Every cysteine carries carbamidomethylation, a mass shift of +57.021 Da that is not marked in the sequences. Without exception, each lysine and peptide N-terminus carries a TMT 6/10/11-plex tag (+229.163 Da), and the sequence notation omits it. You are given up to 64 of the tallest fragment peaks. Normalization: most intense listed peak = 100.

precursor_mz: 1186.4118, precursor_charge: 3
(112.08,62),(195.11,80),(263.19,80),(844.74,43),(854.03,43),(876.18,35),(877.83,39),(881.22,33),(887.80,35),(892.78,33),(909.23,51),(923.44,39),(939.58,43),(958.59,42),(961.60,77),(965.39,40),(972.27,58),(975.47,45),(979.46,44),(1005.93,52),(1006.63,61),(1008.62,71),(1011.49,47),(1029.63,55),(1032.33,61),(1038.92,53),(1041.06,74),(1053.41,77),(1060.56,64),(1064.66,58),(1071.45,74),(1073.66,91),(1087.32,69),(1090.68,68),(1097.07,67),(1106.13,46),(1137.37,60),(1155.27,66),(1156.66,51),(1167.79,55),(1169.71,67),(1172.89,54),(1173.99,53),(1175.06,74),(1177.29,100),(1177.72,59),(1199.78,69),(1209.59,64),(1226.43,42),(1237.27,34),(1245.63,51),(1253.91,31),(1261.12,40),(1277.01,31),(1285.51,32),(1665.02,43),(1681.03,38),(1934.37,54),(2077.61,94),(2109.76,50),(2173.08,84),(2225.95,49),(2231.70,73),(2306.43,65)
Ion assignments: no ion series assigned
Sequence: no peptide assigned
Precursor neutral mass: 3556.214 Da

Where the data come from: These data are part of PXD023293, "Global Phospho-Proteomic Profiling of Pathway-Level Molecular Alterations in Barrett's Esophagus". In terms of species, the sample is from Homo sapiens. Conditions of this sample: material: esophageal biopsy; multiplexed: Barrett's esophagus, paired adjacent normal and non-Barrett's control biopsies. Digestion: trypsin. Mass spectrometer: Q Exactive HF-X. Charge deconvolution was applied to those fragments whose charge was readable.